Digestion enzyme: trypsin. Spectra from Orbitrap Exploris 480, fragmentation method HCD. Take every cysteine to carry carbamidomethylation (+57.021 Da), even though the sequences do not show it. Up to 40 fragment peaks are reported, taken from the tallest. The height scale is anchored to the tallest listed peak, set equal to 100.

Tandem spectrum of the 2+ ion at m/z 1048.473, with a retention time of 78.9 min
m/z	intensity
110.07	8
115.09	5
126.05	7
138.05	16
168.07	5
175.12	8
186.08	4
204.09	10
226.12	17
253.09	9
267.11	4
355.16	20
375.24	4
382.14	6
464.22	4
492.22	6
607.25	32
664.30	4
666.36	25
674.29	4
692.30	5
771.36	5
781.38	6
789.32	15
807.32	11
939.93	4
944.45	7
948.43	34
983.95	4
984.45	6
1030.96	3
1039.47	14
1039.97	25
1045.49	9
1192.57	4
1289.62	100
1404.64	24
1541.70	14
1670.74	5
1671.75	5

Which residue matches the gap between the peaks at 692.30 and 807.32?
Here the gap is 115.02, a match for aspartate (D) with its residue mass of 115.03.

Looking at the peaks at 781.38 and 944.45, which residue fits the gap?
That is a gap of 163.07, so it matches tyrosine (Y) (residue mass 163.06).

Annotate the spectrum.
  1289.62 y10
  948.43 y15++
  607.25 PQEHD internal
  666.36 y5
  1039.97 precursor-NH3++
  1404.64 y11
  355.16 PQE internal
  226.12 PQ internal
  789.32 b7-H2O
  1039.47 precursor-H2O++
  1541.70 y12
  807.32 b7
  253.09 HD internal
  1045.49 y8
  175.12 y1
  110.07 immonium H
  944.45 y7
  984.45 y16++ iso1
  492.22 PQEH internal
  781.38 y6
  382.14 EHD internal
  1671.75 y13 iso1
  771.36 y12++
  692.30 b6
  1670.74 y13
  674.29 b6-H2O
  939.93 y15-NH3++
  1192.57 y9
  983.95 y16++
  664.30 a6
  267.11 EH internal
  375.24 y3

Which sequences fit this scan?
EAPQEHDPFTYDYQSLR - 99%

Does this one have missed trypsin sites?
Count: 0.

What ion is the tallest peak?
m/z 1289.62 is y10: the last 10 residues (PFTYDYQSLR), charge 1+.

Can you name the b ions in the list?
b6 and b7.

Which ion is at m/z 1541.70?
Peak m/z 1541.70 -> y12: the last 12 residues (HDPFTYDYQSLR), charge 1+.